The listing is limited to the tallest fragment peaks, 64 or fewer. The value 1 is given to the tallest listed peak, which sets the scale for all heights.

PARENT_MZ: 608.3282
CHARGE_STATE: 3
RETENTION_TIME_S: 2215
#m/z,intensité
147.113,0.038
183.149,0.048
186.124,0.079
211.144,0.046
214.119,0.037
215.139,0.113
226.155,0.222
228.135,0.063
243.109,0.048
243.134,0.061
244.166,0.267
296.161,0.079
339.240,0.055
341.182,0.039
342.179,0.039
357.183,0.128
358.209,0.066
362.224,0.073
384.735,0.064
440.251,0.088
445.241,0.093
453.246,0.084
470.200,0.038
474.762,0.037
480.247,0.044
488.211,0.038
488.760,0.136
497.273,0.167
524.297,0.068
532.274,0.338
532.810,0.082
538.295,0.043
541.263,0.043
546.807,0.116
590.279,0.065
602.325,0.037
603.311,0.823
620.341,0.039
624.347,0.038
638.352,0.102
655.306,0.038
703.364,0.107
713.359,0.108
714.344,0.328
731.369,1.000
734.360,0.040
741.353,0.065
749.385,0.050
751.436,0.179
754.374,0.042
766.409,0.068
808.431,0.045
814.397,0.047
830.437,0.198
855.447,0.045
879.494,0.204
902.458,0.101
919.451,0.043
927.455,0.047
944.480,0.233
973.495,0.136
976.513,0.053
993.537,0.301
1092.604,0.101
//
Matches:
- LPKPDSLQNVQASSNPK	0.99
Elemental formula: C78H131N23O27 | Backbone bonds with an ion: 14 of 16 | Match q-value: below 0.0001 | Protein's organism: Cricetulus griseus | Stretches of unproven order: P4-S6
Fragment assignments: 731.37 [y7], 603.31 [y6], 532.27 [y5], 714.34 [y7-17], 993.54 [b9], 244.17 [y2], 944.48 [y9], 226.16 [y2-18], 879.49 [b8], 830.44 [y8], 751.44 [b7], 497.27 [b9^2], 488.76 [b9-17^2], 357.18 [y7-18^2], 546.81 [b10^2], 713.36 [y7-18], 638.35 [b6], 1092.60 [b10], 445.24 [y4], 440.25 [b8^2], 358.21 [y3], 228.14 [internal VQ], 339.24 [b3], 976.51 [b9-17], 183.15 [a2], 243.11 [internal QN], 927.46 [y9-17], 211.14 [b2], 855.45 [y16^2], 538.30 [b10-17^2], 541.26 [internal PDSLQ], 734.36 [y14-17^2], 341.18 [y3-17], 342.18 [internal QNV], 620.34 [b6-18], 147.11 [y1], 655.31 [internal PDSLQN], 214.12 [y4-18^2], 602.33 [precursor-18^3]
Looks chimeric with: ELAAQLNEEAK [z=2] - 243.13 [b2], 590.28 [y5], 703.36 [y6], 902.46 [y8], 973.50 [y9]

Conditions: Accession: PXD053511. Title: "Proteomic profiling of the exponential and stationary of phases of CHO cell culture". Sample: Cricetulus griseus. Enzyme: trypsin. Fragment spectra were generated by HCD and measured on Orbitrap Eclipse.